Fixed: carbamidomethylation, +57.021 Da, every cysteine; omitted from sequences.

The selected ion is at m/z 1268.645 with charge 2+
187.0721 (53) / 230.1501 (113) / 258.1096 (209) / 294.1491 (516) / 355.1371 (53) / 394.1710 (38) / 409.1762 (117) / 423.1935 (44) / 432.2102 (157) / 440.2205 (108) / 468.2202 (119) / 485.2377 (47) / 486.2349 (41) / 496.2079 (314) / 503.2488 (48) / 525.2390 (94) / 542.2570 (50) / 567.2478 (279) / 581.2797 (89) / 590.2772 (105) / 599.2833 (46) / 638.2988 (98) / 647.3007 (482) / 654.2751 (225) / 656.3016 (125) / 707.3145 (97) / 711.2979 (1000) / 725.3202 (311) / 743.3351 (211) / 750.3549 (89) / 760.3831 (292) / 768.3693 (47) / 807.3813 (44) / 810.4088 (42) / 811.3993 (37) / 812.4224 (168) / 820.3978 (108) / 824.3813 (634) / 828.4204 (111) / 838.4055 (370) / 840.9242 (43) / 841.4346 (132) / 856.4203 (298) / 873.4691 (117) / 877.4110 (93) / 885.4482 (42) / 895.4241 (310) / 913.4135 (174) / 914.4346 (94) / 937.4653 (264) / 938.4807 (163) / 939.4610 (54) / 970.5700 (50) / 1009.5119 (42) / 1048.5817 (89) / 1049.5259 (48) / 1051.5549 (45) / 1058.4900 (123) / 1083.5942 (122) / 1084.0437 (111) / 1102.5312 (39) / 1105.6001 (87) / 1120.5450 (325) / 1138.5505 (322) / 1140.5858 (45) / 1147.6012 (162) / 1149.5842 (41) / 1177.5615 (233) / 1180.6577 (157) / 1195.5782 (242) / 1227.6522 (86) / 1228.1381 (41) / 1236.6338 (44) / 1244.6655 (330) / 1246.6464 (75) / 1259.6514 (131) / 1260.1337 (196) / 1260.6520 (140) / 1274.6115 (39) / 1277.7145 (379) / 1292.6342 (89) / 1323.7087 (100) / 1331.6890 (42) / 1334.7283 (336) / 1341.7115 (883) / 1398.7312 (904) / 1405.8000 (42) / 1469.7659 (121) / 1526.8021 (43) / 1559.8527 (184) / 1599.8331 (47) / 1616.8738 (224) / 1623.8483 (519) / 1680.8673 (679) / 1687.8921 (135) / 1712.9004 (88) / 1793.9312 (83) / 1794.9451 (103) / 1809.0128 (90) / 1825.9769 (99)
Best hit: GEALGGGGGSLGPGAGPPPLLLGSASDM(ox)K (99%)
Formula: C108H178N30O38S
Calculated mass: 2535.2639 Da
Matched intensity: 81%
Source protein: Protein FAM43A (FAM43A, Q8N2R8)
Position in protein: 322-350
Species: Homo sapiens
Neutral mass: 2535.275 Da
Order not fixed by the main ion series: G1-E2, L4-G6, P19-L20, M28-K29
Ion assignments:
711.2979	y7
1398.7312	y14
1341.7115	y13
1680.8673	y18
824.3813	y8
1623.8483	y17
294.1491	y2
647.3007	y7-CH4SO
1277.7145	y13-CH4SO
838.4055	b11-H2O
1334.7283	y14-CH4SO
1244.6655	y12
1120.5450	b15-H2O
1138.5505	b15
496.2079	y4
725.3202	b10-H2O
895.4241	b12-H2O
856.4203	b11
760.3831	y8-CH4SO
567.2478	y5
937.4653	y9
1195.5782	b16
1177.5615	b16-H2O
654.2751	y6
1616.8738	y18-CH4SO
743.3351	b10
258.1096	b3
1260.1337	precursor-NH3^2+
1559.8527	y17-CH4SO
812.4224	y17^2+
1147.6012	y11
1180.6577	y12-CH4SO
432.2102	y4-CH4SO
1259.6514	precursor-H2O^2+
656.3016	b9
1469.7659	y15
409.1762	y3
873.4691	y9-CH4SO
230.1501	y2-CH4SO
828.4204	a11
590.2772	y6-CH4SO
1794.9451	y19 M+1
1323.7087	y13-H2O
1825.9769	b22
638.2988	b9-H2O
1292.6342	b17
1712.9004	b21
1227.6522	y12-NH3
1793.9312	y19
187.0721	b2
542.2570	b7
503.2488	y5-CH4SO
485.2377	b6
1599.8331	b20
599.2833	b8
1526.8021	y16
840.9242	y18^2+
1274.6115	b17-H2O

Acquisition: The material is from Homo sapiens. Digestion enzyme: trypsin. The technique used to fragment the peptides was HCD.